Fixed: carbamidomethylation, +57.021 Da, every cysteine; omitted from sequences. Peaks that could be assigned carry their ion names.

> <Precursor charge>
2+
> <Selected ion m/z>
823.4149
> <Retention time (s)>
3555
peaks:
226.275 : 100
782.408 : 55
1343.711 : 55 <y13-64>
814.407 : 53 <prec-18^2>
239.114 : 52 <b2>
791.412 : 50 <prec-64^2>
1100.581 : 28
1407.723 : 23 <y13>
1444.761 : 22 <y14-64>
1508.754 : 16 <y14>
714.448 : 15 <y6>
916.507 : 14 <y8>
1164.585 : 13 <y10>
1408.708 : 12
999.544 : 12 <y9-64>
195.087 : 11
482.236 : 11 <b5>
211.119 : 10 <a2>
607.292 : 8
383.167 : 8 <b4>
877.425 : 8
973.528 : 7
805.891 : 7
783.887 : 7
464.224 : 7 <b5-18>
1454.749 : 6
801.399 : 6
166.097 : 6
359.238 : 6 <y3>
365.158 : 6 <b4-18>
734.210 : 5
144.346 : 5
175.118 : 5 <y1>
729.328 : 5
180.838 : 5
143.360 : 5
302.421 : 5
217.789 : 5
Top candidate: HTGSVTM(ox)SDIIEIAR
Assignment confidence: confident
Could also be: nothing close
PTMs: oxidation on M7 | Calculated mass: 1644.8141 Da | Observed mass: 1644.815 Da | Order not fixed by the main ion series: G3-S4, T6-M7, S8-D9, I10-E12, I13-A14

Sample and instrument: Species in the dataset: Synechocystis sp. PCC 6803 and Chlamydomonas reinhardtii. Sample conditions: extract: co-immunoprecipitation eluate, in-gel trypsin digest. Digest: trypsin. The peptide ions were fragmented by HCD.